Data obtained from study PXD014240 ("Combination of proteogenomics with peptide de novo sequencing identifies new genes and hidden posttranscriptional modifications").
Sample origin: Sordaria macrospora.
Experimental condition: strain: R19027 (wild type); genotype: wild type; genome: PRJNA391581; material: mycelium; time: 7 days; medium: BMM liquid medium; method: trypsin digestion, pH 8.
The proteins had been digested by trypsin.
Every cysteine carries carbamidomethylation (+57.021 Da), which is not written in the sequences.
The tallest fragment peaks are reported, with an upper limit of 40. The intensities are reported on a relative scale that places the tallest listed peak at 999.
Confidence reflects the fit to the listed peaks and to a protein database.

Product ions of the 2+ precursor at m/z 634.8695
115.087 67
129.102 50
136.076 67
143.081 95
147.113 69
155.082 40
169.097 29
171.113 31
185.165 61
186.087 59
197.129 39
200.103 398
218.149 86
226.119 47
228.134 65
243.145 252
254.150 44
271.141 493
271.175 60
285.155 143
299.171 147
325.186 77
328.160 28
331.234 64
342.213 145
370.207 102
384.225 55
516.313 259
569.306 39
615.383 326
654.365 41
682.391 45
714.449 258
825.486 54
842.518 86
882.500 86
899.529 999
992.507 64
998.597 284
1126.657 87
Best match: AAGAVGQVVGQIAK (99%)
PTMs: none | Elemental formula: C55H97N17O17 | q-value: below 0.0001 | Source protein: Dehydrogenase FUB6 (SMACR_05844, A0A8S8ZIN7) | Residues: 169-182 | Species: Sordaria macrospora | Neutral mass: 1267.724 Da | Peptide ends: one end was not made by the enzyme
Fragment matches: 115.087: a2; 129.102: y1-H2O; 143.081: b2; 147.113: y1; 171.113: internal-AV; 186.087: internal-GQ; 200.103: b3; 218.149: y2; 228.134: internal-QV; 243.145: a4; 271.141: b4; 285.155: internal-VGQ; 299.171: internal-GQI; 331.234: y3; 342.213: a5; 370.207: b5; 384.225: internal-VGQV; 516.313: y5; 615.383: y6; 714.449: y7; 825.486: y8-NH3; 842.518: y8; 882.500: y9-NH3; 899.529: y9; 998.597: y10; 1126.657: y12